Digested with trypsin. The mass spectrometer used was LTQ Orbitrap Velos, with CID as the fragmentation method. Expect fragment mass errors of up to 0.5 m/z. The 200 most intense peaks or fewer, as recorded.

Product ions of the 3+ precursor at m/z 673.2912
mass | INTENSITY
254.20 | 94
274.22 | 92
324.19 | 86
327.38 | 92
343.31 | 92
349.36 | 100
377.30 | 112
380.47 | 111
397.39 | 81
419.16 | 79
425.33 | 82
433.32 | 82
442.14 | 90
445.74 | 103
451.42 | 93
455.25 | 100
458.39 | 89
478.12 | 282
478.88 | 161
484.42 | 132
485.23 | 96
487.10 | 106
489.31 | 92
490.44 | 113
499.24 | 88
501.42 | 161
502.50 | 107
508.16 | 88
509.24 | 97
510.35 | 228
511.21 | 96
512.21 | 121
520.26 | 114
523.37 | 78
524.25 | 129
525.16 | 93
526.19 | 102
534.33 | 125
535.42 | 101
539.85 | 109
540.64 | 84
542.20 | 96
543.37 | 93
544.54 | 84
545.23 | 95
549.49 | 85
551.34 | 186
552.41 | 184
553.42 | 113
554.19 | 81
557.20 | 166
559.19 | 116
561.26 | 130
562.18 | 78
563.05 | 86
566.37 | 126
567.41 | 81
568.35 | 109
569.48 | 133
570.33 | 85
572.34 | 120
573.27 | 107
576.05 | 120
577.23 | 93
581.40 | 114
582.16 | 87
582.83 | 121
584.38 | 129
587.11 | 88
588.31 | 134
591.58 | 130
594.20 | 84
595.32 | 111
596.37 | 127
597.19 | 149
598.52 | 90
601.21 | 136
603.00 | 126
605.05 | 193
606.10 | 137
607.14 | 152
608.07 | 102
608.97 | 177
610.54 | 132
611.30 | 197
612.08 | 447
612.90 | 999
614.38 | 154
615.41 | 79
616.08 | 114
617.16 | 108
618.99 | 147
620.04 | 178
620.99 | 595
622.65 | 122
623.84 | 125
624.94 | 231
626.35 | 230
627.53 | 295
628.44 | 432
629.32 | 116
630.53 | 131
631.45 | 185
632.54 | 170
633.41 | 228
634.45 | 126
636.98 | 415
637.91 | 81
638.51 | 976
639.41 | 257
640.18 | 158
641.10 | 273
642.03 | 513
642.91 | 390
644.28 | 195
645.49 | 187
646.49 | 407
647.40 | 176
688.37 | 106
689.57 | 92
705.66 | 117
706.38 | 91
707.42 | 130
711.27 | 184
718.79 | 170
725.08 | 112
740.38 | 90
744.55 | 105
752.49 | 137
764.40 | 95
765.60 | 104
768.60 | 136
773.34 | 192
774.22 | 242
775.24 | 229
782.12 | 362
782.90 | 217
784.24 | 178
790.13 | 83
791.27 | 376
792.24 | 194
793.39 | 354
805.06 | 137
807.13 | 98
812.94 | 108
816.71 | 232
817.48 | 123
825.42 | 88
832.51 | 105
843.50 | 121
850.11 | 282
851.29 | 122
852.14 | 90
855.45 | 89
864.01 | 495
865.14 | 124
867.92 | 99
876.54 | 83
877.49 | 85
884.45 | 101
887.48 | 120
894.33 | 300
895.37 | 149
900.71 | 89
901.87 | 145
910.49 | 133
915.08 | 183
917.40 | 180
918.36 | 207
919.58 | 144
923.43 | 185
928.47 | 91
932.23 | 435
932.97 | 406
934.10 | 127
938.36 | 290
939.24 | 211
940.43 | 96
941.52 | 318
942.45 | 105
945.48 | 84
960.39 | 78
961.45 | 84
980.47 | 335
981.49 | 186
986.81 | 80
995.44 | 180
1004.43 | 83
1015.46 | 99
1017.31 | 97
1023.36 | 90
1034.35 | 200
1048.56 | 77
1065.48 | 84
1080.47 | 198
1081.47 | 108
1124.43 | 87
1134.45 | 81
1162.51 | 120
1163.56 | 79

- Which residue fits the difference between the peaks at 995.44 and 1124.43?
  Gap of 128.99 observed, consistent with residue mass 129.04 for glutamate (E).

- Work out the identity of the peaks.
  864.01 -> b14^2+; 932.23 -> b15^2+; 791.27 -> b6; 782.12 -> b13^2+; 793.39 -> y6; 894.33 -> y7; 938.36 -> b7; 939.24 -> b7 13C; 1080.47 -> y9; 644.28 -> b5; 792.24 -> b6 13C; 995.44 -> b8; 557.20 -> b4; 895.37 -> y7 13C; 1081.47 -> y9 13C; 455.25 -> y3; 706.38 -> y5; 442.14 -> b3; 1023.36 -> y8; 1124.43 -> b9

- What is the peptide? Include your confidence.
  C[Carbamidomethyl]R[Label:13C(6)15N(4)]DDSFFGETSHNYHK[Label:13C(6)15N(2)] [near certain]

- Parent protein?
  Matrin-3 (MATR3, P43243), residues 230 to 245.